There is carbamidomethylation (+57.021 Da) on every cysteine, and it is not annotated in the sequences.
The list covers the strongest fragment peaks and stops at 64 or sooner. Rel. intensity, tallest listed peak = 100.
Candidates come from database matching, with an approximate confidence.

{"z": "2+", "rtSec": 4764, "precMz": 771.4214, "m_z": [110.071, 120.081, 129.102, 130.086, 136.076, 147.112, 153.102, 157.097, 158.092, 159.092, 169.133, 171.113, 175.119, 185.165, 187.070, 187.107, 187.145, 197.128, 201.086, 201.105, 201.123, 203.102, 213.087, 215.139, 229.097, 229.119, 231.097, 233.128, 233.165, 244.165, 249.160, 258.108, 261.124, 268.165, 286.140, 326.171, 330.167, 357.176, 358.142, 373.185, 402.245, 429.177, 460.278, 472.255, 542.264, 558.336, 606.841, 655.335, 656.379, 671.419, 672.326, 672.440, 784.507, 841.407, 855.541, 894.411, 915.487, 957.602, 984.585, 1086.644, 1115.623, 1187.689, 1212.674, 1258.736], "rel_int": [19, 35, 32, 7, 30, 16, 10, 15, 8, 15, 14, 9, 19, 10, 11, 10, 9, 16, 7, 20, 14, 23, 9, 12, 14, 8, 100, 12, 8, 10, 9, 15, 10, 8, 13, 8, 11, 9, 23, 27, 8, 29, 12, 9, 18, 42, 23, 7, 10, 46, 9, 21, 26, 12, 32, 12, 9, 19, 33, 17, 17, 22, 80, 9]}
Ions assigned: 175.119 [y(1)]; 402.245 [y(3)]; 558.336 [y(5)]; 671.419 [y(6)]; 784.507 [y(7)]; 855.541 [y(8)]; 984.585 [y(9)]; 1115.623 [y(10)]; 1212.674 [y(11)]; 606.841 [y(11)^2+]; 656.379 [y(12)^2+]; 231.097 [b(2)]; 330.167 [b(3)]; 158.092 [y(1)-NH3]; 213.087 [b(2)-H2O]; 203.102 [a(2)]; 129.102 [internal GV-CO]; 157.097 [internal GV]; 169.133 [internal VP-CO]; 171.113 [internal IG]; 197.128 [internal VP]; 201.086 [internal EA]; 201.123 [internal EV-CO]; 229.119 [internal EV]; 326.171 [internal EVP]; 358.142 [internal PME]; 429.177 [internal PMEA]; 542.264 [internal PMEAI]
Best hit: TEVPMEAIIGVQVR (confident, 99%)
Chemical formula: C67H116N18O21S
Theoretical neutral mass: 1540.8283 Da
Precursor mass error: -0.0 ppm
Backbone bonds with an ion: 10 of 13
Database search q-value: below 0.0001
Neutral mass: 1540.828 Da

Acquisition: Organism: Nasonia vitripennis. Peptides were generated by digestion with trypsin. The instrument used was Q Exactive HF.